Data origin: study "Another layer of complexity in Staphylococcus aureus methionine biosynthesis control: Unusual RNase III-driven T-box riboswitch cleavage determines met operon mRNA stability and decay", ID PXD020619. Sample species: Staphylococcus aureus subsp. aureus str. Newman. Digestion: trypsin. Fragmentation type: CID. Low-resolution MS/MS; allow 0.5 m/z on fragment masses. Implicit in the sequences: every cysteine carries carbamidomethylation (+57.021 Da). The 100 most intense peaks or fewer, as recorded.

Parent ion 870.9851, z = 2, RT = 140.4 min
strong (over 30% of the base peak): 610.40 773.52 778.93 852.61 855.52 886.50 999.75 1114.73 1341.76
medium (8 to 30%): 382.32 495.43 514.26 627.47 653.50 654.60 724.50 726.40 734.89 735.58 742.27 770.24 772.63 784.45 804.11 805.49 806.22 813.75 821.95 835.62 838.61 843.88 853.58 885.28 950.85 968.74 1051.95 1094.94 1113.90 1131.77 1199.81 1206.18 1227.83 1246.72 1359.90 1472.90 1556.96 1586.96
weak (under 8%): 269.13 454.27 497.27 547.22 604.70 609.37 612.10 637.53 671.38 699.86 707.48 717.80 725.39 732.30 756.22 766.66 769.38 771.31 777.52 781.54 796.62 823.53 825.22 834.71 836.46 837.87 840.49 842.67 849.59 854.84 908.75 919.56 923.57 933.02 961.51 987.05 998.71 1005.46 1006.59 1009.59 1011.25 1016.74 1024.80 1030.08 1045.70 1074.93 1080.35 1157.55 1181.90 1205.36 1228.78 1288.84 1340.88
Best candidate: AISQNLDILYDLINK(+8)
How sure: near certain, 99%
Lower-ranked matches: none
PTMs: a heavy SILAC label on K15
Chemical formula: C72[13C]6H129N17[15N]2O25
Calculated monoisotopic mass: 1739.9549 Da
Precursor error: +0.4 ppm
Intensity explained: 54%
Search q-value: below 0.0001
Order taken from the database: none
Annotation: y2 (269.13), y3 or b4-H2O (382.32), y4 (495.43), b5-NH3 (497.27), b5 (514.26), b6-H2O (609.37), y5 or b6-NH3 (610.40), b6 (627.47), b7-H2O (724.50), y12 2+ (735.58), y13-H2O 2+ (770.24), y6 (773.52), y13 2+ (778.93), y14 2+ (835.62), b8-NH3 (838.61), b8 (855.52), y7 (886.50), b9 (968.74), y8 (999.75), y9 (1114.73), b10 (1131.77), y10 (1227.83), b11 (1246.72), y11 (1341.76), b12 (1359.90), b13 (1472.90), y13 (1556.96), b14 (1586.96)